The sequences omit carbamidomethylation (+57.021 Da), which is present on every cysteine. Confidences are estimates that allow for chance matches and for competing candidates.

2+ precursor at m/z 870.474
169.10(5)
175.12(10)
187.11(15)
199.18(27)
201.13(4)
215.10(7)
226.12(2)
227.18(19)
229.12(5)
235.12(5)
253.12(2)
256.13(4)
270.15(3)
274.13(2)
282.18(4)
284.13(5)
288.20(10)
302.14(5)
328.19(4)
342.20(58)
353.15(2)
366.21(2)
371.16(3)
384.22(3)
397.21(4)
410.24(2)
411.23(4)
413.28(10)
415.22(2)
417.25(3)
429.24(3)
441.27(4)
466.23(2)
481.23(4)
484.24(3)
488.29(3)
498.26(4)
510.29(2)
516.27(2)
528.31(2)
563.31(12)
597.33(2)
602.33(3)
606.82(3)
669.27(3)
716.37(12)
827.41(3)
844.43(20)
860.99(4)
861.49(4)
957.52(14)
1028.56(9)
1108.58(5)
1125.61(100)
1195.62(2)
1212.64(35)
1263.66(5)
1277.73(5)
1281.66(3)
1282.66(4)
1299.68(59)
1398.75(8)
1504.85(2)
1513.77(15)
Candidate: LLDVSSPALQNNAELR
Confidence: near certain
PTMs: none
Elemental formula: C74H126N22O26
Bond coverage: 14 of 15
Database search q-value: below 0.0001
Protein: Fumarylacetoacetase (693082, Q2F699)
Taxon: Bombyx mori
Precursor neutral mass: 1738.933 Da
Residues the ladder does not order: none
Matched peaks:
y1 +R	175.12
y2 +L	288.20
y3 +E	417.25
y4 +A	488.29
y5 +N	602.33
y6 +N	716.37
y7 +Q	844.43
y8 +L	957.52
y9 +A	1028.56
y10 +P	1125.61
y10^2+	563.31
y11 +S	1212.64
y11^2+	606.82
y12 +S	1299.68
y13 +V	1398.75
y14 +D	1513.77
b2 +LL	227.18
b3 +D	342.20
b4 +V	441.27
b5 +S	528.31
y7-NH3	827.41
y10-NH3	1108.58
y11-NH3	1195.62
y12-H2O	1281.66
y12-NH3	1282.66
b5-H2O	510.29
b6-H2O	597.33
a2	199.18
a4	413.28
internal PA	169.10
internal VS	187.11
internal LD-CO	201.13
internal DV	215.10
internal LD	229.12
internal SPA	256.13
internal PAL	282.18
internal DVS-H2O	284.13
internal DVS	302.14
internal LDV	328.19
internal PALQ	410.24
internal LDVS	415.22

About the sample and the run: The sample comes from Bombyx mori. Sample details: material: whole animal; time: egg, freshly laid (white); stage: egg. Protein digestion was performed with trypsin. Peptides were fragmented with HCD and the spectra were recorded on Orbitrap Exploris 480.